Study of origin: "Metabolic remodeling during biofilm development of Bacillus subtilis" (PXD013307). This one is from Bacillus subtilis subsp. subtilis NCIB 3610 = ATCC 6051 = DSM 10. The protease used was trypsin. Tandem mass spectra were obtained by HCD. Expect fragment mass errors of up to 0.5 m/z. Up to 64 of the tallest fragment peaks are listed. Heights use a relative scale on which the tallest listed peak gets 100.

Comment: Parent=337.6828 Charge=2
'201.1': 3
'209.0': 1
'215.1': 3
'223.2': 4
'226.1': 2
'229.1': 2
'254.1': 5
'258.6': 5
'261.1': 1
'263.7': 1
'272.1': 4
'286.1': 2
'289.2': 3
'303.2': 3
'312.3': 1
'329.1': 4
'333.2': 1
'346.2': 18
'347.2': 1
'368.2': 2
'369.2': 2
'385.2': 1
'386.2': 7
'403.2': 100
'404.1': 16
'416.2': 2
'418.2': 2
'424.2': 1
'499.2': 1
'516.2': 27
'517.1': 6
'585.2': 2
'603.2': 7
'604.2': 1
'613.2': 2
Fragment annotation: y3 (289.2), y4 (346.2), y5 (403.2), y6 (516.2), y6++ (258.6), y7 (603.2), y2-NH3 (215.1), y7-H2O (585.2), b3-H2O (254.1), y5 isotope (404.1), y6 isotope (517.1), y7 isotope (604.2)
Candidate: ASLGGGGR
Confidence in the match: 99%
Alternatives: none in contention
Mods: none; Precursor mass error: +0.5 ppm; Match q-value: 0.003; Source protein: Pyruvate carboxylase (pyc, Q9KWU4); Residues: 164-171; Protein's organism: Bacillus subtilis; Neutral mass: 673.351 Da